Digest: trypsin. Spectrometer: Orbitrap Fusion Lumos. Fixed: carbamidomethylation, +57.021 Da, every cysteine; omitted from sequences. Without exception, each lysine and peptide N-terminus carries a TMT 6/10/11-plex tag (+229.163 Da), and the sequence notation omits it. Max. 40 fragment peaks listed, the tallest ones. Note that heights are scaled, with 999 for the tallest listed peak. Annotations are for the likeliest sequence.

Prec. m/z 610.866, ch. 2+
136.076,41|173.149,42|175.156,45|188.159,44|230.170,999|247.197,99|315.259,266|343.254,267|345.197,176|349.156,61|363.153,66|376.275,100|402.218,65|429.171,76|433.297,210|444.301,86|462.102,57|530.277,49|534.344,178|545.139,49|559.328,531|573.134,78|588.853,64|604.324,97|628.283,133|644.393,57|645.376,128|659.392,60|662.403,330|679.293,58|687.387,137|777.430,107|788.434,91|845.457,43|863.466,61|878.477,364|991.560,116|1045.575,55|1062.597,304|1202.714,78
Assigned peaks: {"y1": 376.275, "y2": 433.297, "y3": 534.344, "y4": 662.403, "y5": 777.430, "y6": 878.477, "b1": 343.254, "b2": 444.301, "b3": 559.328, "b4": 687.387, "b5": 788.434, "b6": 845.457, "y4-18": 644.393, "y4-17": 645.376, "a1": 315.259, "a4": 659.392, "whole tag": 230.170}
ID: ITDQTGK (very strong, 99%)
Calculated mass: 1219.7178 Da | Bond coverage: 6 of 6 | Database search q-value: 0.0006 | Precursor neutral mass: 1219.717 Da | Order not shown by the fragments: none